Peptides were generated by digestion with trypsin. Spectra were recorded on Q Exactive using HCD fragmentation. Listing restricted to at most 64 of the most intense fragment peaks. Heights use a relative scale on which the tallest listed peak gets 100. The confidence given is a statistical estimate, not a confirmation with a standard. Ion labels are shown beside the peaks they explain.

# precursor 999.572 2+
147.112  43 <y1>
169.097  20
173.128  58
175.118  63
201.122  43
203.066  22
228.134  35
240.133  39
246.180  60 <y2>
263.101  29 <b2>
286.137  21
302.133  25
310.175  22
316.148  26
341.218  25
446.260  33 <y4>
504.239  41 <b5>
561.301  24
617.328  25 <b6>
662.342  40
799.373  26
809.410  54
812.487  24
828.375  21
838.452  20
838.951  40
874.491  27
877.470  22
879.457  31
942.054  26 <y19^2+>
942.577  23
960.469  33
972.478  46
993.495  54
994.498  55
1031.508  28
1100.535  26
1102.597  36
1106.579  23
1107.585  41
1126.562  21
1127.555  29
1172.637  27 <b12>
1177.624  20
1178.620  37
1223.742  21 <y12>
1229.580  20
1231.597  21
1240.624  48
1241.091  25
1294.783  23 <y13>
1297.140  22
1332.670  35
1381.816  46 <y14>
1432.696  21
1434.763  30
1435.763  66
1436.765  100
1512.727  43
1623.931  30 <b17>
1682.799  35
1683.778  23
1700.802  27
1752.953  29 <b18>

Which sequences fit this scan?
1. DFLGALSAAAVRPAVIAEVK, 99%

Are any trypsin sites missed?
Missed cleavages: none.

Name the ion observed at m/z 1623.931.
For m/z 1623.931, the assignment is b17: the first 17 residues (DFLGALSAAAVRPAVIA), charge 1+.

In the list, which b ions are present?
b2, b5, b6, b12, b17 and b18.